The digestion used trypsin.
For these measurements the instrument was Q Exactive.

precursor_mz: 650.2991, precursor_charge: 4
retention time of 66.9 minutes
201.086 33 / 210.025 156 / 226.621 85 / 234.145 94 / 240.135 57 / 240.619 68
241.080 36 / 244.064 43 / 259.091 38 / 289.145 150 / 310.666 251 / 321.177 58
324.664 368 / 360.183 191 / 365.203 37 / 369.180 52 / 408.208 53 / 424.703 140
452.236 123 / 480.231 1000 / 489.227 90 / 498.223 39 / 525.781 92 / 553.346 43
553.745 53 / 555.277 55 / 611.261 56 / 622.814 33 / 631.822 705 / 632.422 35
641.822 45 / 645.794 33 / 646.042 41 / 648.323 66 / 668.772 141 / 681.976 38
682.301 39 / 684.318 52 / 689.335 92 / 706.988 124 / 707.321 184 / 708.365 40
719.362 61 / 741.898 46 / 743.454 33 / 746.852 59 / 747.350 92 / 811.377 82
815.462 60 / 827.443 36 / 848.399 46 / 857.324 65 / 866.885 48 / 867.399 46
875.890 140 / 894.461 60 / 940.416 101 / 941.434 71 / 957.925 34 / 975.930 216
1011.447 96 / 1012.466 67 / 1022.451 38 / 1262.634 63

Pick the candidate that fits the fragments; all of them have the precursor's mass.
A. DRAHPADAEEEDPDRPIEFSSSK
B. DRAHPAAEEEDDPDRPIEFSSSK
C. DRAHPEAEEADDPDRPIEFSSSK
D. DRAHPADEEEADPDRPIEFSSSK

B: DRAHPAAEEEDDPDRPIEFSSSK. b and y ions matched: 23 for A, 33 for B, 22 for C and 23 for D.

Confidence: very strong
Annotation:
ion	m/z
y2 +SK	234.15
y3 +S	321.18
y4 +S	408.21
y5 +F	555.28
y6 +E	684.32
y8 +PI	894.46
y9^2 +R	525.78
y11 +PD	1262.63
y11^2	631.82
y12^2 +D	689.34
y13^2 +D	746.85
y14^2 +E	811.38
y15^2 +E	875.89
y16^2 +E	940.42
y17^2 +A	975.93
y18^2 +A	1011.45
y19^3 +P	706.99
b4	480.23
b4^2	240.62
b5^2 +P	289.15
b6 +A	648.32
b6^2	324.66
b7 +A	719.36
b7^2	360.18
b8 +E	848.40
b8^2	424.70
b9^2 +E	489.23
b10^2 +E	553.75
b11^2 +D	611.26
b12^2 +D	668.77
b17^2	957.93
b18^2 +E	1022.45
b18^3	681.98
y11-18^2	622.81
y15-18^2	866.89
a4	452.24
parent-18^4	645.79
parent-17^4	646.04
AE internal	201.09
PAA internal	240.14
EE-18 internal	241.08
EE internal	259.09
RAH internal	365.20
PAAEE internal	498.22
PDRPIE internal	708.37
y19^3 M+1	707.32
y13^2 M+1	747.35